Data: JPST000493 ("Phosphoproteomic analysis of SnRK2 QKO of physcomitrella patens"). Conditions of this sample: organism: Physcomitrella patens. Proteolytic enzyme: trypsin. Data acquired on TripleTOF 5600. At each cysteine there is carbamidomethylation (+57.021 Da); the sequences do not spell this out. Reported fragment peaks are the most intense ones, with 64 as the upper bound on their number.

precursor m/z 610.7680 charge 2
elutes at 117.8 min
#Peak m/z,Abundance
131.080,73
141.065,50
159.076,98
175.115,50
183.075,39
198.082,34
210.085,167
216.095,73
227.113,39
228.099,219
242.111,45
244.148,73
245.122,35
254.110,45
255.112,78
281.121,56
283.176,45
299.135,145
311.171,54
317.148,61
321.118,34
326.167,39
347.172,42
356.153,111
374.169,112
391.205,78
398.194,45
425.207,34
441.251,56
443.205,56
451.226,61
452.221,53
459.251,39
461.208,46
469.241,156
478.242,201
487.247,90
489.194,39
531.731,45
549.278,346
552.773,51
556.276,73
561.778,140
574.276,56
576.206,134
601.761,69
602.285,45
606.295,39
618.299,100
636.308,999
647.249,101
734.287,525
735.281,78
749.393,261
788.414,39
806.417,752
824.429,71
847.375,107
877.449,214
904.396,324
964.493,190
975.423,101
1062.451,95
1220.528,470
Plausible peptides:
1. GTSAGLSASFS(ph)R 0.75
2. GTSAGLSAS(ph)FSR 0.20
The doubt is over which residue is modified.
Precursor neutral mass: 1219.521 Da
Fragment ions, taking the likeliest candidate: 131.080 = a2; 141.065 = b2-H2O; 159.076 = b2; 216.095 = SAG internal; 228.099 = b3-H2O; 299.135 = b4-H2O; 317.148 = b4; 356.153 = b5-H2O; 374.169 = b5; 391.205 = y3-H3PO4; 459.251 = a6; 469.241 = b6-H2O; 478.242 = y4-H3PO4; 487.247 = b6; 489.194 = y3; 531.731 = y10++; 549.278 = y5-H3PO4; 556.276 = b7-H2O; 561.778 = parent-H3PO4++; 574.276 = b7; 576.206 = y4; 601.761 = parent-H2O++; 636.308 = y6-H3PO4; 647.249 = y5; 734.287 = y6; 749.393 = y7-H3PO4; 806.417 = y8-H3PO4; 847.375 = y7; 877.449 = y9-H3PO4; 904.396 = y8; 964.493 = y10-H3PO4; 975.423 = y9; 1062.451 = y10; 1220.528 = parent